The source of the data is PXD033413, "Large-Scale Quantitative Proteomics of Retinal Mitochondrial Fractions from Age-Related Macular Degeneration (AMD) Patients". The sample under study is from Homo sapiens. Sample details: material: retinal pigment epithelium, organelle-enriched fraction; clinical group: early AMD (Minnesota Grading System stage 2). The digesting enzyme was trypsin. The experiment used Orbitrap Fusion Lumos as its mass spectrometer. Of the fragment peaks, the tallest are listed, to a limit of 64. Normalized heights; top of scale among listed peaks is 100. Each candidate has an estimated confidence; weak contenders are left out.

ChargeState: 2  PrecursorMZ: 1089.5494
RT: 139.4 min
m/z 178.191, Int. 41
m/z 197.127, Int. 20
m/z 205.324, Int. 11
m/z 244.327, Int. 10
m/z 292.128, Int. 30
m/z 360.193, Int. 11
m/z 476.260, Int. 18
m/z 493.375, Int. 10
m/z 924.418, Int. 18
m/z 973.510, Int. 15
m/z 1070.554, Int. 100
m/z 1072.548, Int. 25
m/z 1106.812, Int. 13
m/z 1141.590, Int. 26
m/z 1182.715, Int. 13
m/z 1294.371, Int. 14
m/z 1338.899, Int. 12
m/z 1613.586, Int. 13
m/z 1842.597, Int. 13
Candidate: YQLPVYC(cam)LAPPINMIEEK, probability 90%
Modifications: carbamidomethylation on C7; Molecular formula: C100H156N22O28S2; Mass error: -2.7 ppm; Matched intensity: 53%; Source protein: Ubiquitin domain-containing protein 2 (UBTD2, Q8WUN7); Residues: 116-133; Species: Homo sapiens; Order taken from the database: Y1-Q2, L3-C7, P11-K18
Ion assignments: y9 at 1070.554, b2 at 292.128, y10 at 1141.590, internal PV at 197.127, b7 at 924.418, y8 at 973.510, internal PVY at 360.193